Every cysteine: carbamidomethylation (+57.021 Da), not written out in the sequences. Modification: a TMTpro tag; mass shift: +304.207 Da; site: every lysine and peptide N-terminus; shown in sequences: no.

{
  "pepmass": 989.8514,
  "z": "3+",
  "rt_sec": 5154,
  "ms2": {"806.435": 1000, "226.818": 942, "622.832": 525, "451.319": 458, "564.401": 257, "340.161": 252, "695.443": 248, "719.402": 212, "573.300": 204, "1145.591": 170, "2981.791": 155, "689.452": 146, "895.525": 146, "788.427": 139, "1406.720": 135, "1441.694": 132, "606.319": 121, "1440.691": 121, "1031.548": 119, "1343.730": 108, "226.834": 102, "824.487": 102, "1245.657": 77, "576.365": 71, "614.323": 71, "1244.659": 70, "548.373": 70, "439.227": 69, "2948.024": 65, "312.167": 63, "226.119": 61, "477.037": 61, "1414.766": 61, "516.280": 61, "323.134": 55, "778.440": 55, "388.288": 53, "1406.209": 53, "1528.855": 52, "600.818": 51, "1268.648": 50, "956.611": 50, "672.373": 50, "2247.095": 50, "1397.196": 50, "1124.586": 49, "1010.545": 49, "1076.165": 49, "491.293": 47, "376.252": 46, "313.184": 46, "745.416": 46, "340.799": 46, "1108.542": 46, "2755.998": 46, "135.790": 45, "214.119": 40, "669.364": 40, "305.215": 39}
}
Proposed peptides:
  WDLSPQNVVAIGDSGNDAEMLK - 0.99
Mods: only the fixed ones; Elemental formula: C117[13C]14H209N29[15N]4O42S; Theoretical neutral mass: 2966.5305 Da; Mass error: +0.6 ppm; Backbone bonds with an ion: 18 of 21; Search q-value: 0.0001
Fragment assignments: internal NV = 214.119, internal PQ = 226.119, whole tag = 305.215, internal PQN = 340.161, internal PQNV = 439.227, y(1)+ = 451.319, b(1)+ = 491.293, y(2)+ = 564.401, b(2)+ = 606.319, y(3)+ = 695.443, b(3)+ = 719.402, a(4)+ = 778.440, b(4)-H2O+ = 788.427, b(4)+ = 806.435, y(4)+ = 824.487, y(5)+ = 895.525, y(6)+ = 1010.545, b(6)+ = 1031.548, y(7)+ = 1124.586, b(7)+ = 1145.591, b(8)+ = 1244.659, b(8)+ iso1 = 1245.657, y(9)+ = 1268.648, b(9)+ = 1343.730, b(10)+ = 1414.766, y(11)+ = 1440.691, y(11)+ iso1 = 1441.694

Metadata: Digestion was done with trypsin. The measurements were made on Orbitrap Fusion Lumos.